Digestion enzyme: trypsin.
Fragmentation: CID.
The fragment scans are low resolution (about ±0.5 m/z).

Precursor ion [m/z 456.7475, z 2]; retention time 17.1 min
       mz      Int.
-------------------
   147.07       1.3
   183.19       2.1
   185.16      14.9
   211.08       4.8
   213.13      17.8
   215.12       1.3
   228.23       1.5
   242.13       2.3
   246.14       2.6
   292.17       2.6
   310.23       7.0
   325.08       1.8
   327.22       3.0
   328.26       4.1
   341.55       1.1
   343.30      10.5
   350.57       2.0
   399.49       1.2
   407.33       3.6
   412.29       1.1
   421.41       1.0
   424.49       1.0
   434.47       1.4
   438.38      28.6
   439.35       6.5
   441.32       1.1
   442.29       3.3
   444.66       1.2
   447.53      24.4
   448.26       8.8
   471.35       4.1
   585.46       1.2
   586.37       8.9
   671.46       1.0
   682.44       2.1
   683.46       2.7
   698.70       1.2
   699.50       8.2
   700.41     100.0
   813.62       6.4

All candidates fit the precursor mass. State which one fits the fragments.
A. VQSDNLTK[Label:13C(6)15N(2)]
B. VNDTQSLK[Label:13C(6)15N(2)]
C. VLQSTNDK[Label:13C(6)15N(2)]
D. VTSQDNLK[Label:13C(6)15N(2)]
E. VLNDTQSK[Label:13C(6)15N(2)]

It is E, VLNDTQSK[Label:13C(6)15N(2)].

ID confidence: near certain, 99%
Peak annotations:
  185.16 a2+
  213.13 b2+
  242.13 y2+
  310.23 b3-NH3+
  327.22 b3+
  407.33 y7++
  442.29 b4+
  447.53 parent-H2O++
  471.35 y4+
  586.37 y5+
  682.44 y6-H2O+
  683.46 y6-NH3+
  700.41 y6+
  813.62 y7+